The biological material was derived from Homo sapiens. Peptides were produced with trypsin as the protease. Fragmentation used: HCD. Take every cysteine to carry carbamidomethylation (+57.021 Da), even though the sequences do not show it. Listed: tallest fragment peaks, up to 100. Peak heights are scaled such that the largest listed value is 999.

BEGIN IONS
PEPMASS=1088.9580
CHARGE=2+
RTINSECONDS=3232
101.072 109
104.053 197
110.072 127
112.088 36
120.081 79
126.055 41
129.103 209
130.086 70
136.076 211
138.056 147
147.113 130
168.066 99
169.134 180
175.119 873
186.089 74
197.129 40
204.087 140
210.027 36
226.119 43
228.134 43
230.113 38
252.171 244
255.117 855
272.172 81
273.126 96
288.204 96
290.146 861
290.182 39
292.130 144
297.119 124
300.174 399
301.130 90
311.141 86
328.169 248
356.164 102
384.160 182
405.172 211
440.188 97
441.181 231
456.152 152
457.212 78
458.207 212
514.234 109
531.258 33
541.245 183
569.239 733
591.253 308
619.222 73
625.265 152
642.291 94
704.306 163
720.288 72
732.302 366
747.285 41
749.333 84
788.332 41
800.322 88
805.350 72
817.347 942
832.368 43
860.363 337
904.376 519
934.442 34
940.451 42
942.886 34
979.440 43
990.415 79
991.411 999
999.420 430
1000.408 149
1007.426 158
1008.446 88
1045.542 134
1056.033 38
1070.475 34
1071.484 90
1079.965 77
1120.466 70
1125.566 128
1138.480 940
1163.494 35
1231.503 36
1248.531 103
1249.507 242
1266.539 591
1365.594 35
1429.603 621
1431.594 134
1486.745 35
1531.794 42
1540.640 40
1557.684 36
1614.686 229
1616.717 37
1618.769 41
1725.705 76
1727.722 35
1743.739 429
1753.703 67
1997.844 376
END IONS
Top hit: [Acetyl]-MIM[Oxidation]EGQYQFSSPEWDDR
Match probability: 80%
Not ruled out: [Acetyl]-M[Oxidation]IMEGQYQFSSPEWDDR [10%]
Same sequence; the site is what is uncertain.
Species: Homo sapiens | Observed mass: 2175.901 Da
Interpreted peaks, taking the likeliest candidate: y1 175.119; y2 290.146; y3 405.172; y4 591.253; y5 720.288; y6 817.347; y7 904.376; y8 991.411; y9 1138.480; y10 1266.539; y11 1429.603; y13 1614.686; y14 1743.739; y6-NH3 800.322; y9-H2O 1120.466; y10-H2O 1248.531; y10-NH3 1249.507; y10-NH3 2+ 625.265; y12-NH3 1540.640; y14-H2O 1725.705; internal GQ 186.089; internal QY 292.130; imm(Q) 101.072; imm(M) 104.053; imm(R-NH3) 112.088; imm(F) 120.081; imm(Y) 136.076